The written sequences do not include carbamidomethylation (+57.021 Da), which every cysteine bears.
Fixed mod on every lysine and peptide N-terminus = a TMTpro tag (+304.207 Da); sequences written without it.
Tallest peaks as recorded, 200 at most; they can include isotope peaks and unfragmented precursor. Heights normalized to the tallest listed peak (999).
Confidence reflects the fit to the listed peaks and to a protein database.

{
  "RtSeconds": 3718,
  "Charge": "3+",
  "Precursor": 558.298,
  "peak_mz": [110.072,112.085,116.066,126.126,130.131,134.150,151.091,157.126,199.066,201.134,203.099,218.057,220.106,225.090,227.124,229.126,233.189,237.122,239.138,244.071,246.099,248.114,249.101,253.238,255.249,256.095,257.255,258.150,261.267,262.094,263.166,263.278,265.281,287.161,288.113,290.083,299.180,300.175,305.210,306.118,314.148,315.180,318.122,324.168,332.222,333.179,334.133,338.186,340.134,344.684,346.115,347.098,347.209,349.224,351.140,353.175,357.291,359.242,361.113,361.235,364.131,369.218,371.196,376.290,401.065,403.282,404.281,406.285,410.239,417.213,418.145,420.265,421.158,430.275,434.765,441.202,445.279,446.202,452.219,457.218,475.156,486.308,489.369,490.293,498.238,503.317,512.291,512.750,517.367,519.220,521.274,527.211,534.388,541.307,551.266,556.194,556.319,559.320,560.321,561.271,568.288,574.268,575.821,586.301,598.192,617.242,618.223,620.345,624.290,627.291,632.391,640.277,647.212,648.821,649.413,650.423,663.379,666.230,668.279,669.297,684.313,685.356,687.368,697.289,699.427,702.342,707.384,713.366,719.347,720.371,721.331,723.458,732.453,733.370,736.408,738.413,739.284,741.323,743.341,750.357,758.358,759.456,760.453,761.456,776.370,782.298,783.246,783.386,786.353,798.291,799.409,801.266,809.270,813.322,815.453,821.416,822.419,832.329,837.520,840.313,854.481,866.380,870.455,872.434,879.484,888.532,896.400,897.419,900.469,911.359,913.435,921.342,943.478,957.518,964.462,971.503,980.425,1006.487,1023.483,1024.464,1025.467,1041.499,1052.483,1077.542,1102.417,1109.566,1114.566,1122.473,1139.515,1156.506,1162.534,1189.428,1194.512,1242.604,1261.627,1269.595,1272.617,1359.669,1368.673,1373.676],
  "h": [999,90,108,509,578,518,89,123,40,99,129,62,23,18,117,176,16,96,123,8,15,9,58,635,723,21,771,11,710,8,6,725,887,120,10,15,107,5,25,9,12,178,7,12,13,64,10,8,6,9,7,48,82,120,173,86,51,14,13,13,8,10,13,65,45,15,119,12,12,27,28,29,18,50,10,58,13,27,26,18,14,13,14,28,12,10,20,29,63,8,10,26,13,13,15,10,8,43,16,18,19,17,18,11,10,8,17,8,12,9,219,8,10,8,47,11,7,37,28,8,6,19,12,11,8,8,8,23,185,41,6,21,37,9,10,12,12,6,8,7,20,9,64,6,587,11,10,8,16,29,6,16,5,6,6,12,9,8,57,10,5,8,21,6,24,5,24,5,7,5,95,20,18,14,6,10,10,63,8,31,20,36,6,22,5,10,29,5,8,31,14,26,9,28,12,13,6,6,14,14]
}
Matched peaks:
359.242	y3
430.275	y4
719.347	y6
776.370	y7
913.435	y8
457.218	y8²⁺
1041.499	y9
1156.506	y10
1269.595	y11
404.281	b1
517.367	b2
632.391	b3
760.453	b4
1114.566	b7
229.126	y2-NH3
541.307	y5-H2O
758.358	y7-H2O
896.400	y8-NH3
1023.483	y9-H2O
1024.464	y9-NH3
879.484	b5-H2O
648.821	b9-H2O²⁺
376.290	a1
489.369	a2
732.453	a4
110.072	Imm-H
112.085	Imm-R-NH3
126.126	tag reporter
130.131	tag reporter
134.150	tag reporter
761.456	b4 iso1
1025.467	y9-NH3 iso1
Proposed sequence: VIDQHGCEAIAR, secure, 99%
Elemental formula: C64[13C]7H118N20[15N]2O22S
Explained intensity: 35%
Taxon: Cricetulus griseus
Observed mass: 1671.872 Da
Order not shown by the fragments: I10-R12

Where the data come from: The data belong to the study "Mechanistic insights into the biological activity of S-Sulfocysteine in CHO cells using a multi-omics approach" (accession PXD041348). Source species: Cricetulus griseus. Recorded for this sample: run type: fraction series; strain: CHO-K1 GS; material: cells; extract: tryptic peptides, high pH reversed-phase fraction; fraction: fraction 2. Protein cleavage by trypsin. Instrument: timsTOF Pro.